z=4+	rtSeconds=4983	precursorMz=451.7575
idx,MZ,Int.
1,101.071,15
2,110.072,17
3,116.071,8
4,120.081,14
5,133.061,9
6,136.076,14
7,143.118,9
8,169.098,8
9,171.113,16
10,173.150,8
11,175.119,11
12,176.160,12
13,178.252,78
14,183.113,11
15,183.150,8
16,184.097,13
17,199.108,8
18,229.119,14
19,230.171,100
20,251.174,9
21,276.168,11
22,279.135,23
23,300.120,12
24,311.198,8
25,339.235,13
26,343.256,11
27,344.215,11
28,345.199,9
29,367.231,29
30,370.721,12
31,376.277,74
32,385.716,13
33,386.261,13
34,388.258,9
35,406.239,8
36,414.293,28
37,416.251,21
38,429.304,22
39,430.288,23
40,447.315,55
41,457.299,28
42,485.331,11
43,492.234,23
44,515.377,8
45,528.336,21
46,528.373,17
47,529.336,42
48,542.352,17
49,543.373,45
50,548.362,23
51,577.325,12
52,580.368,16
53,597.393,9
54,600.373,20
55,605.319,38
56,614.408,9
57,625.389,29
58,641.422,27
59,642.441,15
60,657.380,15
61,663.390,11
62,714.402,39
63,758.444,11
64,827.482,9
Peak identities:
m/z 376.277: y1
m/z 447.315: y2
m/z 548.362: y3
m/z 663.390: y4
m/z 416.251: b1
m/z 529.336: b2
m/z 600.373: b3
m/z 758.444: b5
m/z 429.304: y2-H2O
m/z 430.288: y2-NH3
m/z 388.258: a1
m/z 300.120: int. PSD
m/z 101.071: immonium Q
m/z 230.171: cleaved tag
Possible identities:
1. (tmt)-WLATGAQPSDTAK(tmt): 99%
Modified residues: a TMT 6/10/11-plex tag on the N-terminus and a TMT 6/10/11-plex tag on K13 | Calculated mass: 1802.9932 Da | Error: +4.2 ppm | Share of listed intensity explained: 34% | Bonds covered: 8 of 12 | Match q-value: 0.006 | Species: Desulfitobacterium hafniense | Measured neutral mass: 1803.001 Da

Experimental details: Source species: Desulfitobacterium hafniense DCB-2. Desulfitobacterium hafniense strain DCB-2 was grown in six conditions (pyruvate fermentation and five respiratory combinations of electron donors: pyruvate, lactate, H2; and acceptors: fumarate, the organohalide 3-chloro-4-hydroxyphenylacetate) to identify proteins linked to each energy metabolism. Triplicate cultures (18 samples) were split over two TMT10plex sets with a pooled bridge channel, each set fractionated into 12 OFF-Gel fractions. Sample details: strain: DCB-2; material: cells; extract: OFF-Gel peptide fraction; fraction: 04. The proteins were cleaved with trypsin. Instrument = Orbitrap Fusion Lumos; fragmentation = HCD.